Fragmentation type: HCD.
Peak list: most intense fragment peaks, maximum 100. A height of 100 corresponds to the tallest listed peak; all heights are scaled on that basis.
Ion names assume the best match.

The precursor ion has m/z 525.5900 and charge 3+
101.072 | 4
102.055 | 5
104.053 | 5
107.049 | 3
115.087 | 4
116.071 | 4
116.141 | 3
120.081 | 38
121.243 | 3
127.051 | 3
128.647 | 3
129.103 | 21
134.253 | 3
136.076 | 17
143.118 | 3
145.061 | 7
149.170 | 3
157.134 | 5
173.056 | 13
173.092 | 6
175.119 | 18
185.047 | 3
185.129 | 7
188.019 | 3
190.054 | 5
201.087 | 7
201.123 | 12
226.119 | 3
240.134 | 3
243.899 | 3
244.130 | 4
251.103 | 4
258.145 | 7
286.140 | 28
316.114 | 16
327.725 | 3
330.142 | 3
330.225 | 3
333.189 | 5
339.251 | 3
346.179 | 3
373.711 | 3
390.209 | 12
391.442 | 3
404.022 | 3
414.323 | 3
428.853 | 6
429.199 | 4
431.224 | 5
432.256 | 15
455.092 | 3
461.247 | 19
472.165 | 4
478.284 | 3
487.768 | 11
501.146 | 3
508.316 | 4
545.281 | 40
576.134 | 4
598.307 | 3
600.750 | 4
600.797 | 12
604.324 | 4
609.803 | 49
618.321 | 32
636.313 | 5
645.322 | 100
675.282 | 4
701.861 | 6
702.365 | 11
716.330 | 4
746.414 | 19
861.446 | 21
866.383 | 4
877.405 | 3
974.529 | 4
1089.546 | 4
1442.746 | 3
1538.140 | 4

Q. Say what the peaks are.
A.
175.119,y1
333.189,y3
432.256,y4
618.321,y6
746.414,y7
373.711,y7++
861.446,y8
431.224,y8++
974.529,y9
487.768,y9++
1089.546,y10
545.281,y10++
609.803,y11++
645.322,y12++
701.861,y13++
173.056,b2
286.140,b3
600.797,y11-H2O++
636.313,y12-H2O++
145.061,a2
258.145,a3
157.134,int. LA-CO
173.092,int. AE-CO
185.129,int. LA
201.087,int. AE
244.130,int. DK
316.114,int. AED
429.199,int. LAED
102.055,immonium E
702.365,y13++ iso1

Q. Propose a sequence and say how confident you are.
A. DGLAEDIDKGEVSAR
Certainty: 90%

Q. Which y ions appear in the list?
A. y1, y3, y4, y6, y7, y8, y9, y10, y11, y12 and y13.

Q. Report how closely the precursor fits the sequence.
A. The calculated m/z comes out at 525.5934, for an error of -6.5 ppm.